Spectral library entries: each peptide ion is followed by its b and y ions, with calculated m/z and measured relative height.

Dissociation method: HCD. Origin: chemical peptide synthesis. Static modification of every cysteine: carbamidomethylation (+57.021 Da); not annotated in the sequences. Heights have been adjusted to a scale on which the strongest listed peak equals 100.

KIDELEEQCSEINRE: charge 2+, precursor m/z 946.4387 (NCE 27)
148.060	10	y1
242.186	26	b2
304.162	26	y2
357.213	47	b3
418.204	55	y3
486.256	29	b4
531.289	41	y4
599.340	36	b5
660.331	28	y5
728.383	40	b6
747.363	53	y6
857.425	50	b7
872.912	97	b14^2+
907.394	71	y7
985.484	22	b8
1035.452	88	y8
1145.514	14	b9
1164.495	100	y9
1293.538	69	y10
1406.622	33	y11
1535.664	17	y12

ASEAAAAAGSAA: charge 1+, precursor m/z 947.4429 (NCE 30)
288.119	34	b3
359.156	26	b4
430.193	52	b5
447.220	15	y6
501.230	100	b6
572.267	86	b7
643.305	35	b8
700.326	18	b9
787.358	19	b10

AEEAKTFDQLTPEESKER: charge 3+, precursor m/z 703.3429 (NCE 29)
175.119	11	y1
201.087	18	b2
330.130	6	b3
389.190	2	y6^2+
401.167	4	b4
437.717	49	y7^2+
446.706	2	b8^2+
488.241	15	y8^2+
510.735	10	b9^2+
519.289	7	y4
529.262	3	b5
567.277	2	b10^2+
608.812	3	y10^2+
617.801	10	b11^2+
630.309	4	b6
648.331	10	y5
777.378	6	b7
790.384	2	y13^2+
854.431	3	y14^2+
874.427	100	y7
889.950	2	y15^2+
892.405	9	b8
954.471	5	y16^2+
975.474	21	y8
1020.463	20	b9
1088.558	3	y9
1133.547	5	b10
1216.617	3	y10
1234.595	3	b11